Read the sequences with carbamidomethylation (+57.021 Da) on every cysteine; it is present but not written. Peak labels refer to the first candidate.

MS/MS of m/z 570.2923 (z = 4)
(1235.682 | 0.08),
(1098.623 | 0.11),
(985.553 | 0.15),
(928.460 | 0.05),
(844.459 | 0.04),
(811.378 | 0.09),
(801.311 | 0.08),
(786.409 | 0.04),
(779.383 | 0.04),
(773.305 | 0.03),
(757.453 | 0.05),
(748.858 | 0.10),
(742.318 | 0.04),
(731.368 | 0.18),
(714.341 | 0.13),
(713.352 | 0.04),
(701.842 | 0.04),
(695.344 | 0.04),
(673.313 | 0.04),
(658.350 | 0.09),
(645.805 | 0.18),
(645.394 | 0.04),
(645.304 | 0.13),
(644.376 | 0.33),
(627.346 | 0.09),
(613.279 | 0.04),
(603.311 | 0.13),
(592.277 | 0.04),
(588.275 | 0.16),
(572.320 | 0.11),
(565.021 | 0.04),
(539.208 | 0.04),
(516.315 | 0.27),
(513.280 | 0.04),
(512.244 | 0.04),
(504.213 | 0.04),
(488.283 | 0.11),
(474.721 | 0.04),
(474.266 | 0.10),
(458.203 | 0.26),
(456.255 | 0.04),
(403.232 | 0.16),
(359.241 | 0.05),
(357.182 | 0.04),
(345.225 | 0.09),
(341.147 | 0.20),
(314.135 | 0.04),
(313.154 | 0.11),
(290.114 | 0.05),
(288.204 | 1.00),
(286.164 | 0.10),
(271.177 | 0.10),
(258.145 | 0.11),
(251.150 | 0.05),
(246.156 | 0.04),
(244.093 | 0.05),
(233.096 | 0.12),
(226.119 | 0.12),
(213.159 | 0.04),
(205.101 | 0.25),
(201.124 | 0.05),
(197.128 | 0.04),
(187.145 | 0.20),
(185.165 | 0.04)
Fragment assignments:
- 205.101: a2
- 226.119: int(PQ)
- 233.096: b2
- 244.093: int(QD)
- 251.150: int(HL)
- 271.177: y2-NH3
- 288.204: y2
- 341.147: int(PQD)
- 403.232: y3
- 458.203: b4
- 504.213: int(PQDY)
- 516.315: y4
- 588.275: b15(3+)
- 627.346: y5-NH3
- 644.376: y5
- 757.453: y6
- 844.459: y14-H2O(2+)
- 985.553: y8
- 1098.623: y9
- 1235.682: y10
Best hit: MTPQDYIGHHLNNLQLDLR, probability 0.99
Modifications: none
Elemental formula: C99H156N30O30S
Calculated monoisotopic mass: 2277.1324 Da
Bond coverage: 10 of 18
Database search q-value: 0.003
Precursor neutral mass: 2277.140 Da
Order not fixed by the main ion series: M1-T2, P3-Q4, D5-H9, L18-R19

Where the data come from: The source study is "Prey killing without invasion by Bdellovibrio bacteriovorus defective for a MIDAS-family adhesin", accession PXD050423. The sample: organism: Escherichia coli prey with Bdellovibrio bacteriovorus predator; strain: B. bacteriovorus HD100 Δbd0875 on E. coli S17-1; material: empty bdelloplasts enriched by Percoll gradient; genotype: predator deletion of bd0875 (MIDAS adhesin). Digestion enzyme: trypsin. Acquired on Q Exactive with HCD.